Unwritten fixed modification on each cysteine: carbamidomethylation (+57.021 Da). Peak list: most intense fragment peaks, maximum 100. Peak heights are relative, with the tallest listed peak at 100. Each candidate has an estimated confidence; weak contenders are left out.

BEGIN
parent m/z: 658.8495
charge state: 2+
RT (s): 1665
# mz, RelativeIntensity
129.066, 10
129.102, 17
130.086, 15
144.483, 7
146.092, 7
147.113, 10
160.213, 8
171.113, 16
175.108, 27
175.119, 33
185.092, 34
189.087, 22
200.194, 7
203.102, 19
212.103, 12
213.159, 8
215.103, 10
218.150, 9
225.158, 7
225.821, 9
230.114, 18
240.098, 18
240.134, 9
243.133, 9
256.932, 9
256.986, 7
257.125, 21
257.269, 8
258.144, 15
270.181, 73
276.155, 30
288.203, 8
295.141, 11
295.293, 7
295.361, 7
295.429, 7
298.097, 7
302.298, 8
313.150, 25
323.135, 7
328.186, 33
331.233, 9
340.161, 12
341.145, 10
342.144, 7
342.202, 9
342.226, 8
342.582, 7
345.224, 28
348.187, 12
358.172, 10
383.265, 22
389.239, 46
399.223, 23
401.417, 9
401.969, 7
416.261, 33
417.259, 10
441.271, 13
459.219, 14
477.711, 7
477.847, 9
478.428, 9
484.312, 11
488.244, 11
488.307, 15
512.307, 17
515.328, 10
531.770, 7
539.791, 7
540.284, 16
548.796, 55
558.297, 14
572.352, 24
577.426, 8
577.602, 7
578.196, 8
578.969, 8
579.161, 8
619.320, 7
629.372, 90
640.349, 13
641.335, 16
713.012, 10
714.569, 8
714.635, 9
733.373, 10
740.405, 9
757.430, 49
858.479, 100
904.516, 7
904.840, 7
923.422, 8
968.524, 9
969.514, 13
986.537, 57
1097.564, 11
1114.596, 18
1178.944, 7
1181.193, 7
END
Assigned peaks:
175.119	y1
288.203	y2
345.224	y3
416.261	y4
515.328	y5
572.352	y6
629.372	y7
757.430	y8
858.479	y9
986.537	y10
1114.596	y11
203.102	b2
459.219	b4
740.405	y8-NH3
968.524	y10-H2O
969.514	y10-NH3
1097.564	y11-NH3
548.796	y11-H2O^2+
185.092	b2-H2O
313.150	b3-H2O
175.108	a2
129.066	internal AG
171.113	internal VA
212.103	internal TQ-H2O
230.114	internal TQ
257.125	internal QQ
340.161	internal TQQ-H2O
358.172	internal TQQ
Candidate: TTQQTQGGVAGLR
Certainty: 99%
Bonds covered: 11 of 12 | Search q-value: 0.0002 | Protein's organism: Phaffia rhodozyma | Residues the ladder does not order: none

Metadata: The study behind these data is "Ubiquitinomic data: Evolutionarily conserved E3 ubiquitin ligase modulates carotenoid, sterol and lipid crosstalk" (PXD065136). Source organism: Phaffia rhodozyma. The sample: strain: CBS 6938; genotype: wild type; material: cells; time: 12 h culture; extract: K-ε-GG ubiquitin remnant peptide enrichment. Digestion was done with trypsin. Instrument used: Q Exactive HF-X. Fragmentation used: HCD.